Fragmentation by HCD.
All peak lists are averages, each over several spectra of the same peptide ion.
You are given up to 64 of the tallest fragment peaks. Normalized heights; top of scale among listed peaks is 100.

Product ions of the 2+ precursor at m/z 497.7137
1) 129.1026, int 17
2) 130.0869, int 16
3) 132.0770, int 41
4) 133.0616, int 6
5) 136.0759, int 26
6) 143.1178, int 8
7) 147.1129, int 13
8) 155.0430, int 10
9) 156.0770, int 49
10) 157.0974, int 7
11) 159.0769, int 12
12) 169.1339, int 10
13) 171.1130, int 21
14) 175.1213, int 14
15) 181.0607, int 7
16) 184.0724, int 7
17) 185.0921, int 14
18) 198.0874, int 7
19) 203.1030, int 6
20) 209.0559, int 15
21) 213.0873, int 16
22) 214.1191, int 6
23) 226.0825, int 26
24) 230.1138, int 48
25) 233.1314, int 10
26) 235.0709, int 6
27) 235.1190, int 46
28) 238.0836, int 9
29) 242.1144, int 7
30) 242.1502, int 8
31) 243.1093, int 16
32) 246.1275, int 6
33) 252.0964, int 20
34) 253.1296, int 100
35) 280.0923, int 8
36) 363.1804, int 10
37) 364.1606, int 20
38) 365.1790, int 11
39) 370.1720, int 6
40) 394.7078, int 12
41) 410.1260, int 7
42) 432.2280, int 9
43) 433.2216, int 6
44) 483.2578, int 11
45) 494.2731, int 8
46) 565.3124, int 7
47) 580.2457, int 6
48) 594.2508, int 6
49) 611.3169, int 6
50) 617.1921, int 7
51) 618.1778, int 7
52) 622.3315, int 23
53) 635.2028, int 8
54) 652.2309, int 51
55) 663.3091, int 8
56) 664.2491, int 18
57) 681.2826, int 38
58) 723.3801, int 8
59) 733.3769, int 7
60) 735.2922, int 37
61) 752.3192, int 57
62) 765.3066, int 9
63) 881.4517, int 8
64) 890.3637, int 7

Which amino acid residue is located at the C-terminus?
Asparagine [N].

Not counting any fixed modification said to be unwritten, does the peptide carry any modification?
Yes. Present: a sodium ion in place of a proton on D6.

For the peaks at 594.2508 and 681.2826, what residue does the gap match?
Measured gap 87.0318 versus residue mass 87.0320: a match to serine (S).

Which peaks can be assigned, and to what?
m/z 133.0616: y1
m/z 230.1138: y2
m/z 594.2508: y5
m/z 681.2826: y6
m/z 752.3192: y7
m/z 243.1093: b2
m/z 652.2309: b6
m/z 213.0873: y2-NH3
m/z 735.2922: y7-NH3
m/z 226.0825: b2-NH3
m/z 635.2028: b6-NH3
m/z 410.1260: internal-ASND(na)

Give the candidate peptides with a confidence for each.
NQASNDLPN plus a sodium ion in place of a proton (+21.982 Da), site not determined
Estimated probability: 99%

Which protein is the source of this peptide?
Acid stress chaperone HdeB (hdeB, P0AET2), residues 100 to 108.

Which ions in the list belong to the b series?
b2 and b6.

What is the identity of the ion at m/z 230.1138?
For m/z 230.1138, the assignment is y2: the last 2 residues (PN), charge 1+.

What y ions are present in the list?
y1, y2, y5, y6 and y7.